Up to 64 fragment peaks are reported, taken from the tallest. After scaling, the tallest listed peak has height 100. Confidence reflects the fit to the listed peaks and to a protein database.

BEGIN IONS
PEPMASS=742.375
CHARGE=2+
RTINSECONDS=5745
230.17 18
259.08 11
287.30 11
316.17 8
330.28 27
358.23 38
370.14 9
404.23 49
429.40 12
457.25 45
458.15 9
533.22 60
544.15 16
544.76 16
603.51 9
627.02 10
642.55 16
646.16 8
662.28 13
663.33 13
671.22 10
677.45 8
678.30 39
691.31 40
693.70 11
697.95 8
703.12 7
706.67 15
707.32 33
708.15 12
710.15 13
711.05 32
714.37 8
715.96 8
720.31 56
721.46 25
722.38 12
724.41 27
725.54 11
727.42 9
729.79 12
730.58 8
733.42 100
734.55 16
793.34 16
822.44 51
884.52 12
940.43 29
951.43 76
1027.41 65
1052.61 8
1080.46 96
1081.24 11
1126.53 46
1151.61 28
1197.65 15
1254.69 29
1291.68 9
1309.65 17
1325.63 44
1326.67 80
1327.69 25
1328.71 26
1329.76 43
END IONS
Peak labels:
404.23: y4+
533.22: y5+
662.28: y6+
793.34: y7+
940.43: y8+
1027.41: y9+
1126.53: y10+
1197.65: y11+
287.30: b1+
358.23: b2+
457.25: b3+
691.31: b5+
822.44: b6+
951.43: b7+
1080.46: b8+
1151.61: b9+
1309.65: b11+
316.17: y3-NH3+
1291.68: b11-H2O+
330.28: a2+
429.40: a3+
663.33: a5+
1052.61: a8+
733.42: precursor-H2O++
458.15: b3+ iso1
Leading candidate: [TMT6plex]-GAVSFMEEATGR (confidence 0.99)
Monoisotopic mass: 1482.7340 Da
Intensity explained: 54%
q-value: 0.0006
Protein match: Protein kinase domain-containing protein (PAPYR_3633, A0ABQ8UM37)
Protein positions: 325-336
Taxon: Paratrimastix pyriformis
Stretches of unproven order: T10-G11

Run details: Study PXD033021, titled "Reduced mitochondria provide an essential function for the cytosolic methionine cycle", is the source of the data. Species: Paratrimastix pyriformis. Sample conditions: material: cells; tmt channels: differential centrifugation subcellular fractions (LOPIT). Protease for the digest: trypsin. The instrument in this experiment was Orbitrap Fusion; ions were fragmented by CID. The fragment scans are low resolution (about ±0.5 m/z).